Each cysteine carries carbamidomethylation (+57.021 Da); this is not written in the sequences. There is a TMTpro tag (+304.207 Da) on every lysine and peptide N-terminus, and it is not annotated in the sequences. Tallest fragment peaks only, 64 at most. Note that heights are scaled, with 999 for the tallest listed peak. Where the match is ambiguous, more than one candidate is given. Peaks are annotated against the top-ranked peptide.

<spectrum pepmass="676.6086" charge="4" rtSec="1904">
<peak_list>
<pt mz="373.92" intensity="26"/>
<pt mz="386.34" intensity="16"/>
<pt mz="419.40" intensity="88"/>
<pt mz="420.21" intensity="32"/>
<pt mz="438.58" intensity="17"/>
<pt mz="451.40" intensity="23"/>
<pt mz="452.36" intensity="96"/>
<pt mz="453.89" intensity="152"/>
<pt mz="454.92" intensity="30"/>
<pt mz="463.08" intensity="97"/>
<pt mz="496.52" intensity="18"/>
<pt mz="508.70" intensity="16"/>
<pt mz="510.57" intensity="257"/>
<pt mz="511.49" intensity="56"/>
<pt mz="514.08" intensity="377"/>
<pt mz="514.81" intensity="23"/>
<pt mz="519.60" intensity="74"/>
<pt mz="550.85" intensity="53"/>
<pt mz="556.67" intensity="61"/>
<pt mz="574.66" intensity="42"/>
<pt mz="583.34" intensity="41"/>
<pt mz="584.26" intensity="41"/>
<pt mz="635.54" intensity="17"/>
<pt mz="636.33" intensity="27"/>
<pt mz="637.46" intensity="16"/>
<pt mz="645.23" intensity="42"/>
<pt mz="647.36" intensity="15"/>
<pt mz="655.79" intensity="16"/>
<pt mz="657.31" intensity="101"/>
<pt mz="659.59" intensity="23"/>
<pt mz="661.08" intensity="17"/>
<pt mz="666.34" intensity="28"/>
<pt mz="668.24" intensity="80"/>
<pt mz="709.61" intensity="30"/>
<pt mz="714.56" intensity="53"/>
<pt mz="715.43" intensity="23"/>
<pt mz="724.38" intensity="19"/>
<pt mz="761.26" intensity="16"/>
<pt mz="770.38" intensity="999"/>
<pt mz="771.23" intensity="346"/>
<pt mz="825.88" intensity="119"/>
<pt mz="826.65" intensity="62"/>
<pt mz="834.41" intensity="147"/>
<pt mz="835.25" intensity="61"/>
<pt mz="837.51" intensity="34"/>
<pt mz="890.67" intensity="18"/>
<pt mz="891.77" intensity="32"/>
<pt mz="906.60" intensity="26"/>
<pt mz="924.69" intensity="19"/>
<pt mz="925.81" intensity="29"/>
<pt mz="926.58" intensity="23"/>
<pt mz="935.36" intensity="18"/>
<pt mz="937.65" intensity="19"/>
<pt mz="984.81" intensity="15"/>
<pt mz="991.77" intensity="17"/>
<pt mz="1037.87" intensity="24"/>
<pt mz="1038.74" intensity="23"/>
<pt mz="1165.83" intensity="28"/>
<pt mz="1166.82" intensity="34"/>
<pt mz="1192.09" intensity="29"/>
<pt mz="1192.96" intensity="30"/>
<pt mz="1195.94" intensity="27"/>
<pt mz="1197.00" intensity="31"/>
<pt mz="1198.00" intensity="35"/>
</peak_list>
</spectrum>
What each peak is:
y1 451.40
y9++ 657.31
y11++ 770.38
y11+++ 514.08
y12++ 834.41
b1 452.36
b4 837.51
b4++ 419.40
b5++ 463.08
Possible peptides: {"M(ox)PCQSLQPEPINTPTHTK": "90%"}
PTMs: oxidation on M1
Calculated monoisotopic mass: 2702.4017 Da
Mass error: +1.3 ppm
Cleavages seen: 7 of 17
Source protein: Proliferation marker protein Ki-67 (MKI67, P46013)
Measured neutral mass: 2702.405 Da
Order taken from the database: P2-Q4, P8-E9, P10-T17

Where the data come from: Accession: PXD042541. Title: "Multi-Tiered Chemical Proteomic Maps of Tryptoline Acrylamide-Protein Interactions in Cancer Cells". Species sampled: Homo sapiens. Sample conditions: strain: Ramos; material: cells. Proteolysis was carried out with trypsin. Fragmentation: CID. Fragments were measured at unit resolution, so match them within 0.5 m/z.